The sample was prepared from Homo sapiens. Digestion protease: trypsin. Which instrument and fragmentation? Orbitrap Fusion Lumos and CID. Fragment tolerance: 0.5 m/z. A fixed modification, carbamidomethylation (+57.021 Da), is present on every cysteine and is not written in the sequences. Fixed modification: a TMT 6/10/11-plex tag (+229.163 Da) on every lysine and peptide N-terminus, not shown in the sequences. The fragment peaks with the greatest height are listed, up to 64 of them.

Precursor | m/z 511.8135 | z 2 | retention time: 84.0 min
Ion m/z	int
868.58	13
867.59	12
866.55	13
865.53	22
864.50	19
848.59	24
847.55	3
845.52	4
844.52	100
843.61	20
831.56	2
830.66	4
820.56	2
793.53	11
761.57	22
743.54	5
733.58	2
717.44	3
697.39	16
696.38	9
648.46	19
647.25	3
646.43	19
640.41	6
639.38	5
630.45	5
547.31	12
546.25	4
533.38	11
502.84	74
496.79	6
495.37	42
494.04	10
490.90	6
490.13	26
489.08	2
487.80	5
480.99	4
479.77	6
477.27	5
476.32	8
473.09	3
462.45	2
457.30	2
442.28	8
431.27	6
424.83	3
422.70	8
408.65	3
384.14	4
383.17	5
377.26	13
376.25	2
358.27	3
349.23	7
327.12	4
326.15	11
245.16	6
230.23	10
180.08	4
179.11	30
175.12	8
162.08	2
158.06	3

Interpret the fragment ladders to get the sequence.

With m/z 511.8135 and charge 2+, the precursor has a neutral mass of 1021.612 Da.

The y ions, taken from the C-terminus, build up from water plus a proton (19.018):
y1 175.12: +156.10 = R
y(n) 476.32: +301.20 = possibly D + W
y(n) 533.38: +57.06 = G
y(n) 646.43: +113.05 = L/I
Step from the final y ion to the whole peptide (MH+): 376.19 = F with the terminal +229.16

b-ion series, N-terminus onward, starting at 1.007 (a proton):
b1 377.26: +376.25 = F with the terminal +229.16
b3 547.31: +170.05 = possibly A + V, or G + L/I
b4 648.46: +101.15 = T
b5 761.57: +113.11 = L/I
b6 848.59: +87.02 = S
Step from the last b ion to MH+ less water: 156.02 = R

Result: FLGTLSR, 1021.612 Da (calculated). Telling L from I takes more than these masses.

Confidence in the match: 99%
Peak annotations: 158.06 (y1-NH3); 175.12 (y1); 245.16 (y2-NH3); 349.23 (a1); 358.27 (y3-NH3); 377.26 (b1); 462.45 (a2); 476.32 (y4); 502.84 (prec-H2O 2+); 533.38 (y5); 547.31 (b3); 630.45 (b4-H2O); 646.43 (y6); 647.25 (y6 isotope); 648.46 (b4); 743.54 (b5-H2O); 761.57 (b5); 820.56 (a6); 848.59 (b6)